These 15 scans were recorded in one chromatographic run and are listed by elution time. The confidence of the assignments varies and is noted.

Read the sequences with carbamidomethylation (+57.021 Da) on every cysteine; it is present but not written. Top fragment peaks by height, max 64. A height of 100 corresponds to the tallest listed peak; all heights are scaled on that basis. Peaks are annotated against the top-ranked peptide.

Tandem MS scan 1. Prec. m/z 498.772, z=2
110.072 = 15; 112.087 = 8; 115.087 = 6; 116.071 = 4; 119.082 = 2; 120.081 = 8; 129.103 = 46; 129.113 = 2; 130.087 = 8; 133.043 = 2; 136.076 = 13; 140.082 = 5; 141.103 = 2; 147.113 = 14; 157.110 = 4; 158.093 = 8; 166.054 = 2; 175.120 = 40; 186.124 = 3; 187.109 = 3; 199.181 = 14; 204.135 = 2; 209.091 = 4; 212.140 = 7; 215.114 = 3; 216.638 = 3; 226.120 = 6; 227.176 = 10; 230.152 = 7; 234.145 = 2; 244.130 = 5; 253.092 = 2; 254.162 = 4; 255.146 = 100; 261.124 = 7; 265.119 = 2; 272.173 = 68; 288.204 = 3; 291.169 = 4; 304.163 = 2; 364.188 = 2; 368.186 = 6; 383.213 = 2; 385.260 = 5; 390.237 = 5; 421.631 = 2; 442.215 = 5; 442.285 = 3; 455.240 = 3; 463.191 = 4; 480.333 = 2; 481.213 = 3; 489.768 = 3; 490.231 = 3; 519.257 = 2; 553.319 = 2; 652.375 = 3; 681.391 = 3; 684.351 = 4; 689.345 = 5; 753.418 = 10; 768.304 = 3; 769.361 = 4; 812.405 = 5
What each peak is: {"129.10": "y1-H2O", "130.09": "y1-NH3", "136.08": "imm Y", "147.11": "y1", "187.11": "y4-NH3++", "226.12": "b2-H2O", "234.15": "y2", "244.13": "b2", "291.17": "y3", "304.16": "b5++", "390.24": "y4", "489.77": "p-H2O++", "490.23": "b4-H2O", "652.38": "y6", "689.35": "b6-NH3", "753.42": "y7"}
ID: DKTYVVGSK
Assignment confidence: 90%
Molecular formula: C44H73N11O15; Calculated mass: 995.5288 Da; Backbone bonds with an ion: 6 of 8

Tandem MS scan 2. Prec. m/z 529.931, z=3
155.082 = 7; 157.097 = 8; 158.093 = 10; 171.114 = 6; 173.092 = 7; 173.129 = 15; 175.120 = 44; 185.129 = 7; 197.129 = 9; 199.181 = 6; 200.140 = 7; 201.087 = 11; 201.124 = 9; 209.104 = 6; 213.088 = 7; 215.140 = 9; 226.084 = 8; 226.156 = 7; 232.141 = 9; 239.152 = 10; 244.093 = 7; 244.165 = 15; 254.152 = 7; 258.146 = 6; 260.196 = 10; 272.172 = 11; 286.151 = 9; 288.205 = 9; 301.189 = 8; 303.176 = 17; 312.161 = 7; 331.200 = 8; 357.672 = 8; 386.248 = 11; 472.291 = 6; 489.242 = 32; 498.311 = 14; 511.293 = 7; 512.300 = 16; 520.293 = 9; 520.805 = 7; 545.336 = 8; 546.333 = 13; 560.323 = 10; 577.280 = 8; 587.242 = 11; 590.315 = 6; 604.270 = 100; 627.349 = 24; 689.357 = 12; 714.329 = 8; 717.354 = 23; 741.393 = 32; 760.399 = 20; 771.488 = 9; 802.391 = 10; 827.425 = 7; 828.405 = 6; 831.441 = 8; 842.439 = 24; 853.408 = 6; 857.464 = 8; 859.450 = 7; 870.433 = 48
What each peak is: nothing assigned
ID: none found

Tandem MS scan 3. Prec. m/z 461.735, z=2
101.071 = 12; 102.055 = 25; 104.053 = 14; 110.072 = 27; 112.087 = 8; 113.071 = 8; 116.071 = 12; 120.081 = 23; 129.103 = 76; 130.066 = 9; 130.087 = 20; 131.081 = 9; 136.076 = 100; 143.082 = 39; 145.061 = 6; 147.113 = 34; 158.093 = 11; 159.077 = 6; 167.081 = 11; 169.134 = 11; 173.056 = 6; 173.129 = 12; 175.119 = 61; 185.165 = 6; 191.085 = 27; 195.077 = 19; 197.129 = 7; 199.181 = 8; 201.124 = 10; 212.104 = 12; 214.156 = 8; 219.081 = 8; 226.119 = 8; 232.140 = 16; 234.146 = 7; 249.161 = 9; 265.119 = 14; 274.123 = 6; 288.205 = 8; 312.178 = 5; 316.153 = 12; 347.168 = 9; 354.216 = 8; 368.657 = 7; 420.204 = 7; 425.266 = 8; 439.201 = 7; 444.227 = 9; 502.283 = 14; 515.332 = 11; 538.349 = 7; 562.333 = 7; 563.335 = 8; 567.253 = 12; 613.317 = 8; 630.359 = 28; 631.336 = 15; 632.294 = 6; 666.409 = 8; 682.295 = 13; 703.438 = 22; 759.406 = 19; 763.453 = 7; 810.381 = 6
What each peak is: {"101.07": "imm Q", "102.06": "imm E", "112.09": "imm R-NH3", "136.08": "imm Y", "158.09": "y1-NH3", "175.12": "y1", "265.12": "a2", "288.21": "y2", "515.33": "y4", "630.36": "y5", "759.41": "y6"}
ID: YEDQVIR
Assignment confidence: 65%
Competing matches: YEDLQVR (20%); another sequence or form (15%)

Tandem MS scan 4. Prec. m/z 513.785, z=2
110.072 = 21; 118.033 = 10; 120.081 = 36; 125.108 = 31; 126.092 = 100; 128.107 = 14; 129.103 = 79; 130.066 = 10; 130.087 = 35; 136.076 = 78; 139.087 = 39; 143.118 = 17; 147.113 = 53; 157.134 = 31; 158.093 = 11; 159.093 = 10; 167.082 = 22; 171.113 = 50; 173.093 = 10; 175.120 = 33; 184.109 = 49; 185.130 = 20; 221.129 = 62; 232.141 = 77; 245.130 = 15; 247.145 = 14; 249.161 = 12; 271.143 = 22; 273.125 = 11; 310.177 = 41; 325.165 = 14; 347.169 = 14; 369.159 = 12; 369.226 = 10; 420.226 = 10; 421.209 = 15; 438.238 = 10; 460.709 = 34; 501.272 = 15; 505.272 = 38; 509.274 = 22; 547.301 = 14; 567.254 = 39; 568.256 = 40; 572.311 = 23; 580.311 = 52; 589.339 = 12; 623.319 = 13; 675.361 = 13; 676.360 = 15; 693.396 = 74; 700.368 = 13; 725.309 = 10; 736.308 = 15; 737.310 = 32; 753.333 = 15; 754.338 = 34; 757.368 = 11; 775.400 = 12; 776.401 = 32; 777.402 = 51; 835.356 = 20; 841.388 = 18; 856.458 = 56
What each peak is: {"120.08": "imm F", "129.10": "y1-H2O", "130.09": "y1-NH3", "136.08": "imm Y", "147.11": "y1", "310.18": "y2", "420.23": "y3-H2O", "421.21": "y3-NH3", "438.24": "y3", "505.27": "p-NH3++", "572.31": "b5-NH3", "589.34": "b5", "700.37": "b6-NH3"}
ID: KEAFLQYK
Assignment confidence: 40%
Competing matches: another sequence or form (60%)

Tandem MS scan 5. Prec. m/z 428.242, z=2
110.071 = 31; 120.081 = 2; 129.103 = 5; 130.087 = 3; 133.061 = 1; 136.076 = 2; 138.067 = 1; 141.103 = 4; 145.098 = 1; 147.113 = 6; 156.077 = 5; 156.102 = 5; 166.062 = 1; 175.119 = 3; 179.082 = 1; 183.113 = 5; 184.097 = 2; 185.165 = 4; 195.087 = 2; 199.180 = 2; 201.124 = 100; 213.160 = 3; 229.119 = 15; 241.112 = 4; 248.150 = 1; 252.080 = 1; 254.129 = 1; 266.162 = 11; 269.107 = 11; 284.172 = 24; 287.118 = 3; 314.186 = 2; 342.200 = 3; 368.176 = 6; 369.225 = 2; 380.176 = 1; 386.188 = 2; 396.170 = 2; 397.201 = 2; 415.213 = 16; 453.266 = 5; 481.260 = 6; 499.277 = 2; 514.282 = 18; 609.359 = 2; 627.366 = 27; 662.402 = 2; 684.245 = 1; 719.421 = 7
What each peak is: {"110.07": "imm H", "129.10": "y1-H2O", "130.09": "y1-NH3", "147.11": "y1", "185.17": "int. IV-CO", "201.12": "a2", "213.16": "int. IV", "229.12": "b2", "241.11": "int. MH-CO", "266.16": "y2-H2O", "269.11": "int. MH", "284.17": "y2", "314.19": "y5++", "342.20": "b3", "368.18": "int. VMH", "397.20": "y3-H2O", "415.21": "y3", "481.26": "int. IVMH", "514.28": "y4", "627.37": "y5"}
ID: DIIVMHK
Assignment confidence: 85%
Competing matches: another sequence or form (15%)
Molecular formula: C38H66N10O10S; Calculated mass: 854.4684 Da; Backbone bonds with an ion: 5 of 6

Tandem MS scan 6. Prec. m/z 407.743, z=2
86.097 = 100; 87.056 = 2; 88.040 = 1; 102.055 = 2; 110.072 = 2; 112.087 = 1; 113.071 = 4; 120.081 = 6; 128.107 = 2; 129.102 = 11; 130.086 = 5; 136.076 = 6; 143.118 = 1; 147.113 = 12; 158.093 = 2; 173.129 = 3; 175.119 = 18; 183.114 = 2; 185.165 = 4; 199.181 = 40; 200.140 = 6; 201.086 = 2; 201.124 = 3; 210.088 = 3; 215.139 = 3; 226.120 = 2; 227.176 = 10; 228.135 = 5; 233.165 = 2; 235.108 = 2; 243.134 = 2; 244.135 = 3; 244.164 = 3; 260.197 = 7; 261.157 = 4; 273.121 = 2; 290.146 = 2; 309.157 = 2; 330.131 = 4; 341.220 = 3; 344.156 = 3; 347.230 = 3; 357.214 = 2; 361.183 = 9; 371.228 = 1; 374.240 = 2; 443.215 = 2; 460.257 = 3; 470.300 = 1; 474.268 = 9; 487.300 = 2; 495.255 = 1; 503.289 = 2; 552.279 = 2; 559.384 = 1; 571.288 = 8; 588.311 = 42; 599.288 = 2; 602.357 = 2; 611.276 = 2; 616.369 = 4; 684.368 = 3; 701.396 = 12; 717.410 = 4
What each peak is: {"86.10": "imm L/I", "87.06": "imm N", "88.04": "imm D", "112.09": "imm R-NH3", "158.09": "y1-NH3", "175.12": "y1", "199.18": "a2", "200.14": "int. LN-CO", "227.18": "b2", "228.14": "int. LN", "273.12": "y2-NH3", "290.15": "y2", "341.22": "b3", "344.16": "y3-NH3", "361.18": "y3", "474.27": "y4", "571.29": "y5-NH3", "588.31": "y5", "684.37": "y6-NH3", "701.40": "y6"}
ID: LLNIADR
Assignment confidence: 65%
Competing matches: ILNIADR (30%)

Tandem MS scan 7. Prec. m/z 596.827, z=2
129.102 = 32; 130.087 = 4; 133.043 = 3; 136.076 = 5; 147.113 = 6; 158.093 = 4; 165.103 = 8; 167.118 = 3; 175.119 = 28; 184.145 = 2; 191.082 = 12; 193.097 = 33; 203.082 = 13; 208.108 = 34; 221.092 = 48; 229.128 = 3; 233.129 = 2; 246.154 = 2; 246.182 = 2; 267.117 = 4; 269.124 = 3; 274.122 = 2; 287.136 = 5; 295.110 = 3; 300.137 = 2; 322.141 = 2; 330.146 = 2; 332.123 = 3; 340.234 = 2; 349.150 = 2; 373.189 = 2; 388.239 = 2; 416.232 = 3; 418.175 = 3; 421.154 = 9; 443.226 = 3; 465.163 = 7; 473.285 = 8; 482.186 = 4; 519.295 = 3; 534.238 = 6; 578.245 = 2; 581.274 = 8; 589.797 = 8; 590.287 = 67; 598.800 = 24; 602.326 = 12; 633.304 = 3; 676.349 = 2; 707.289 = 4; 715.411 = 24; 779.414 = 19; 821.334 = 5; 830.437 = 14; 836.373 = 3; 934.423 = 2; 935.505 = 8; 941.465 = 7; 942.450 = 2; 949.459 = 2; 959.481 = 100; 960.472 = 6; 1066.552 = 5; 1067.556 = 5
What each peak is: nothing assigned
ID: no confident match

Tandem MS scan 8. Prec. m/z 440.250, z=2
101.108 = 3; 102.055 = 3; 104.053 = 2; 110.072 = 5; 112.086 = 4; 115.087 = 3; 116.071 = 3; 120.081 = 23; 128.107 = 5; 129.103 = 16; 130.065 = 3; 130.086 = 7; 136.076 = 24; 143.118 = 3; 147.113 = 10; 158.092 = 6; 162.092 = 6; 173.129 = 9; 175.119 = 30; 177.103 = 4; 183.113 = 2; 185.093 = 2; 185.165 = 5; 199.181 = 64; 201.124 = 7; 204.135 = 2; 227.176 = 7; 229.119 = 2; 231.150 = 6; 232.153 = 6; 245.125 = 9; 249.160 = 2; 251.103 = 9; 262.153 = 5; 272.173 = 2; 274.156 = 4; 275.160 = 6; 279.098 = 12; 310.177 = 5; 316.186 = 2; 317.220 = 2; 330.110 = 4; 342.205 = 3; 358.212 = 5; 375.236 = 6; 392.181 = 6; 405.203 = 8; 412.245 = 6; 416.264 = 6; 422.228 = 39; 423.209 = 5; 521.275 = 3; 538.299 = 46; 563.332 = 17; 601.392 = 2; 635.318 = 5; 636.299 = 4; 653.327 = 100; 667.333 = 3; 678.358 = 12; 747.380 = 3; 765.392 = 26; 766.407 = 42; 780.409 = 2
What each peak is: {"112.09": "imm R-NH3", "136.08": "imm Y", "158.09": "y1-NH3", "173.13": "int. LS-CO", "175.12": "y1", "183.11": "int. LS-H2O", "199.18": "a2", "201.12": "int. LS", "227.18": "b2", "229.12": "int. ID", "245.13": "y2-NH3", "251.10": "int. DY-CO", "262.15": "y2", "279.10": "int. DY", "342.21": "b3", "358.21": "y3-NH3", "375.24": "y3", "392.18": "int. IDY", "521.28": "y4-NH3", "538.30": "y4", "635.32": "y5-H2O", "636.30": "y5-NH3", "653.33": "y5", "766.41": "y6"}
ID: IIDYLSR
Assignment confidence: 98%
Molecular formula: C40H66N10O12; Calculated mass: 878.4862 Da; Backbone bonds with an ion: 6 of 6

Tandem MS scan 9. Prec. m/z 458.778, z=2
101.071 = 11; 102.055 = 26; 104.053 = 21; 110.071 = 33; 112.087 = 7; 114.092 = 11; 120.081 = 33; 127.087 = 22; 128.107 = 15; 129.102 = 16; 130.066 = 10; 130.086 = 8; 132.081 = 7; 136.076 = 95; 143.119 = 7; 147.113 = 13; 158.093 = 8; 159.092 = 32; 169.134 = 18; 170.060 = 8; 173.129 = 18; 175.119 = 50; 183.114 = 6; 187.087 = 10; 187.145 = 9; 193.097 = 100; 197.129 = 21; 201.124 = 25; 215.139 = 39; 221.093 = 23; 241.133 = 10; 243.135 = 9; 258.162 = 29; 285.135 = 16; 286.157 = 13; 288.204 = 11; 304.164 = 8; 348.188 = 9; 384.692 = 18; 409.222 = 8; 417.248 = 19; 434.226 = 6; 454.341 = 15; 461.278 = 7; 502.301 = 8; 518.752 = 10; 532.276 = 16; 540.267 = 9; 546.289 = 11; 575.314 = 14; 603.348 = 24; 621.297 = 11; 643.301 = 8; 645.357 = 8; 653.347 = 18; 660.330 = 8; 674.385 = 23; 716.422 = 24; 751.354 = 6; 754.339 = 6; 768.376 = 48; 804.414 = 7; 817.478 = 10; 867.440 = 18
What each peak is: {"112.09": "imm R-NH3", "158.09": "y1-NH3", "173.13": "a2", "175.12": "y1", "183.11": "b2-H2O", "201.12": "b2", "502.30": "y4", "603.35": "y5", "817.48": "y7"}
ID: VTITLVDR
Assignment confidence: 85%
Competing matches: another sequence or form (15%)
Molecular formula: C40H73N11O13; Calculated mass: 915.5389 Da; Backbone bonds with an ion: 5 of 7
Another precursor seems to contribute: KLVLMEQDLER (3+, m/z 458.59): y2 304.16, y3 417.25, b4 454.34, y4 532.28, y5 660.33

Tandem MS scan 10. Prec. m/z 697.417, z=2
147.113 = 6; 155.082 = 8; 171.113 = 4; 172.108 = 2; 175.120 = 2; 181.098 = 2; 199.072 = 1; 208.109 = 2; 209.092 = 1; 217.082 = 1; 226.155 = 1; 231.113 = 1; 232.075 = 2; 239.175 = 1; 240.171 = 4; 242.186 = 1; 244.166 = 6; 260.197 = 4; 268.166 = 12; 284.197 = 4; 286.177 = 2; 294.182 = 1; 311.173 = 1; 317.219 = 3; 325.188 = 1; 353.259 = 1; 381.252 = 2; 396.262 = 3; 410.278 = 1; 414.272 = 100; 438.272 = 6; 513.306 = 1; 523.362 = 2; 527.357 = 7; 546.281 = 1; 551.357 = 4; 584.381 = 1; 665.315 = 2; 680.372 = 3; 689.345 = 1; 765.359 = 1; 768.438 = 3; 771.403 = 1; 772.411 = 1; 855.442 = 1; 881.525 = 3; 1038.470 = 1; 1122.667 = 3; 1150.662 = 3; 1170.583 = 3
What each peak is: {"147.11": "y1", "226.16": "y2-H2O", "244.17": "y2", "513.31": "y5", "768.44": "b7", "881.53": "b8", "1122.67": "a11", "1150.66": "b11"}
ID: RGAIQLEIPTAPK
Assignment confidence: 40%
Competing matches: another sequence or form (60%)

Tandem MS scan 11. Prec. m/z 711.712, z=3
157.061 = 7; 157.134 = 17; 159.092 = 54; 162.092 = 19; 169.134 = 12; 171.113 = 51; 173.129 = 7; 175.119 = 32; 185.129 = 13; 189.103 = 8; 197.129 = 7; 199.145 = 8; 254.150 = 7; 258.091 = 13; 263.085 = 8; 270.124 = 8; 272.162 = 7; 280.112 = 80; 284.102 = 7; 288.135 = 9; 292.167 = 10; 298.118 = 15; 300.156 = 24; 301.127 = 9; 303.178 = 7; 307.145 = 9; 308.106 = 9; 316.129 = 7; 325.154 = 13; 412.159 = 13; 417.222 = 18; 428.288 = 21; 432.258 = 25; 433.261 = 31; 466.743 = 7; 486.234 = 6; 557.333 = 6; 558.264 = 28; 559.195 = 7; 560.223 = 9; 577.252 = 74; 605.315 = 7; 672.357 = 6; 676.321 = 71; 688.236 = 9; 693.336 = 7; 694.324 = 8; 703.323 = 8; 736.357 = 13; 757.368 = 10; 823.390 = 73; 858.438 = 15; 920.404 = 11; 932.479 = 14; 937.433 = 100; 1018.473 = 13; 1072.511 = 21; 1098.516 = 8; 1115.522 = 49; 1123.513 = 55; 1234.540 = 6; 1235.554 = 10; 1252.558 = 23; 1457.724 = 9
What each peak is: {"157.13": "a2", "185.13": "b2", "254.15": "b3-H2O", "272.16": "b3", "466.74": "y8++", "605.32": "y5", "736.36": "y6", "932.48": "y8", "1457.72": "y13"}
ID: LASIYKPIEADPVMTVEEK
Assignment confidence: 85%
Competing matches: another sequence or form (15%)
Molecular formula: C96H157N21O31S; Calculated mass: 2132.1075 Da; Backbone bonds with an ion: 6 of 18
Another precursor seems to contribute: GIEWNFVCNQR (2+, m/z 711.83): b2 171.11, y1 175.12, b3 300.16, y2 303.18, y3 417.22, b4 486.23, y4 577.25, y5 676.32, y6 823.39, y7 937.43, y8 1123.51, y9 1252.56

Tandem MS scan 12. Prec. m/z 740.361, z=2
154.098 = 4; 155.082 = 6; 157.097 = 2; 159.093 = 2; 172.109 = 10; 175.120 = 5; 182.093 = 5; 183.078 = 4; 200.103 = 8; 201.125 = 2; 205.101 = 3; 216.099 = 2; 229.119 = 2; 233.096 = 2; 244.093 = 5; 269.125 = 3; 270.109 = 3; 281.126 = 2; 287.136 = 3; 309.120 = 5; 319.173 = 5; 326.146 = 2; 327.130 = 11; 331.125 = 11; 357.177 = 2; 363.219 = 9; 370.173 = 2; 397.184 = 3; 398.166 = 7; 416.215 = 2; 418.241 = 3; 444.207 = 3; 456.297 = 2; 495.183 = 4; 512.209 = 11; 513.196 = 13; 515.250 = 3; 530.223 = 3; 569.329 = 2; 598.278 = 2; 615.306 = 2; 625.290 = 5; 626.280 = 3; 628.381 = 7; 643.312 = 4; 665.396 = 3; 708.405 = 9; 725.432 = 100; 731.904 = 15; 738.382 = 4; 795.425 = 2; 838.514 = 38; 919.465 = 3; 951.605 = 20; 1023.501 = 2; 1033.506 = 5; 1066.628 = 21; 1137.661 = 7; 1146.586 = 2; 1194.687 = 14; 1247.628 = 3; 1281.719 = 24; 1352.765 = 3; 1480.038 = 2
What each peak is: {"175.12": "y1", "205.10": "a2", "233.10": "b2", "456.30": "y4", "1033.51": "y9", "1146.59": "y10", "1247.63": "y11"}
ID: TMTLGDEFEPALR
Assignment confidence: 55%
Competing matches: another sequence or form (45%)

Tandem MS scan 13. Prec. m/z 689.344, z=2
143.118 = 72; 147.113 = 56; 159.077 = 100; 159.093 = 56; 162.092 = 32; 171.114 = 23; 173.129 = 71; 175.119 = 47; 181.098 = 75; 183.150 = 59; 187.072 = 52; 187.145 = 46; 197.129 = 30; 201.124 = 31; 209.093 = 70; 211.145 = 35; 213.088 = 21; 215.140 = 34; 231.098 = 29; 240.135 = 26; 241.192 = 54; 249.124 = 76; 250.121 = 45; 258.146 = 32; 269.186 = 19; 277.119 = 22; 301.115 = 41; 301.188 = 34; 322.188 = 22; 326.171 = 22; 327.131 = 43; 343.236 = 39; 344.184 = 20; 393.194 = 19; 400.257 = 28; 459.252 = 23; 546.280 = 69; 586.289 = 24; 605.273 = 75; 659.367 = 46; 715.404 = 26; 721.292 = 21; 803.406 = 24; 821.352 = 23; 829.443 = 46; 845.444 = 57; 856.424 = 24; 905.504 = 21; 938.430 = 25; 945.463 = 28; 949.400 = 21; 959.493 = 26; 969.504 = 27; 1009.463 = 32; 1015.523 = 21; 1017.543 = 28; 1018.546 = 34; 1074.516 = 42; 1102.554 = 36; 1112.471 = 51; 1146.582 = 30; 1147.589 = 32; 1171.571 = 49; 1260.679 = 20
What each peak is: nothing assigned
ID: no reliable match

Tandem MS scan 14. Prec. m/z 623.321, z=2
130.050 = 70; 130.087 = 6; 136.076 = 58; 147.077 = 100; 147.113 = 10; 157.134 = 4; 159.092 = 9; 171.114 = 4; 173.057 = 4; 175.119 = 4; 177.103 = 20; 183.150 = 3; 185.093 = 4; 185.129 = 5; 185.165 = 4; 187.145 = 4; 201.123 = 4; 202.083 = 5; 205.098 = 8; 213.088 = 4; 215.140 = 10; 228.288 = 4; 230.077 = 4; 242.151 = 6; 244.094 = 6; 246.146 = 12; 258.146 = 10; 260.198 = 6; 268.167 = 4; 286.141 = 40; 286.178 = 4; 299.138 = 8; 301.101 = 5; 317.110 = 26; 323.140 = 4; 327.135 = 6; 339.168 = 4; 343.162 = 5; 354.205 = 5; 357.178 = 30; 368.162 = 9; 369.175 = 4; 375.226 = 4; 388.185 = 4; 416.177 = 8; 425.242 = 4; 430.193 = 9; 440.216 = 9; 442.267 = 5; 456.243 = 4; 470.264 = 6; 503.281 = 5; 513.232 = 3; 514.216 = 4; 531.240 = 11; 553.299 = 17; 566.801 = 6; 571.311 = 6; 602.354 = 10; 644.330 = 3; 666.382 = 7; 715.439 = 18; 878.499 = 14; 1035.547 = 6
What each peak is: {"130.09": "y1-NH3", "147.11": "y1", "244.09": "b2", "260.20": "y2", "375.23": "y3", "602.35": "y5", "715.44": "y6"}
ID: ENASEIINDIK
Assignment confidence: 70%
Competing matches: another sequence or form (30%)

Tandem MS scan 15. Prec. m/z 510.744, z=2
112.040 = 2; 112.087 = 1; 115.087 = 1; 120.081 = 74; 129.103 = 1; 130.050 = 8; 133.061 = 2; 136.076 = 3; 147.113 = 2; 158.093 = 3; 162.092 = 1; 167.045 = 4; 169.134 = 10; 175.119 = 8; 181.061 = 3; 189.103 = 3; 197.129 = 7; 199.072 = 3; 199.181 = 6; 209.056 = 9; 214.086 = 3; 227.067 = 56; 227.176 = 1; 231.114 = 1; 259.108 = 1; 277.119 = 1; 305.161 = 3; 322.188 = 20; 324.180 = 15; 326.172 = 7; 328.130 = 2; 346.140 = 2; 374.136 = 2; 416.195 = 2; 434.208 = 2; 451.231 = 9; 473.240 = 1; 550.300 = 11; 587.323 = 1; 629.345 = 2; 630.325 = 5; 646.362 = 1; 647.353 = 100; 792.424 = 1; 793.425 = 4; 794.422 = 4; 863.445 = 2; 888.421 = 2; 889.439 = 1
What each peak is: nothing assigned
ID: no confident match

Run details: The biological material was derived from Bombyx mori. Experimental condition: material: whole animal; time: pupa, day 3 post-pupation; stage: pupa. The sample was digested using trypsin. The spectra come from Orbitrap Exploris 480, and fragmentation was by HCD.